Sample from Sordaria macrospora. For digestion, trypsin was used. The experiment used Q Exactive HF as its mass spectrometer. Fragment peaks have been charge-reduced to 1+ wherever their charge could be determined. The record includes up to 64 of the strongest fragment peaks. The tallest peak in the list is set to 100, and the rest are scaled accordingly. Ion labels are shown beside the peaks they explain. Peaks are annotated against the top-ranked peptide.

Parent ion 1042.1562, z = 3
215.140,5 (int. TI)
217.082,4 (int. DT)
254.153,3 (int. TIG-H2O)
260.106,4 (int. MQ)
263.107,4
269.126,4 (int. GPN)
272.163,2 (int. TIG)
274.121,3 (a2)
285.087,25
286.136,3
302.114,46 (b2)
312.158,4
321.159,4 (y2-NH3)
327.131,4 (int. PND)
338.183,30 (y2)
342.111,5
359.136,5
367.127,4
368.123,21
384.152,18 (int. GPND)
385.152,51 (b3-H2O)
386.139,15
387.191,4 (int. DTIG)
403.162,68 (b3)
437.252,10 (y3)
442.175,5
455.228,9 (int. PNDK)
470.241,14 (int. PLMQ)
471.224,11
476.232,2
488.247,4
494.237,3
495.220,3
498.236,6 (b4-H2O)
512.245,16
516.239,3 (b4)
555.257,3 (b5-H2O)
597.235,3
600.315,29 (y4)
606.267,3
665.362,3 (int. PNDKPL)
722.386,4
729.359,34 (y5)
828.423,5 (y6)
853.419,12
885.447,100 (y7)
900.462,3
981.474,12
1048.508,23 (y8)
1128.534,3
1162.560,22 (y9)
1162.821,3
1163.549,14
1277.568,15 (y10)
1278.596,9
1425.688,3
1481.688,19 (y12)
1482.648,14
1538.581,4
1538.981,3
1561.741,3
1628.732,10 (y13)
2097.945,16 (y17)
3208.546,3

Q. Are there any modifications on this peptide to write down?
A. Negative.

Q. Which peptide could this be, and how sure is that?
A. WDTIGPNDKPLMQFGFDNYGVEYVYR, very strong

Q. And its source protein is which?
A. Peptidase S8/S53 domain-containing protein (SMACR_00009, A0A8S8ZDY1), residues 1167 to 1192.

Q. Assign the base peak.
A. The ion at m/z 885.447 is y7, corresponding to the last 7 residues (GVEYVYR), charge 1+.

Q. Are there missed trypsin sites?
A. No.

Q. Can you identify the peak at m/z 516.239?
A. You are looking at b4 at m/z 516.239, which corresponds to the first 4 residues (WDTI), charge 1+.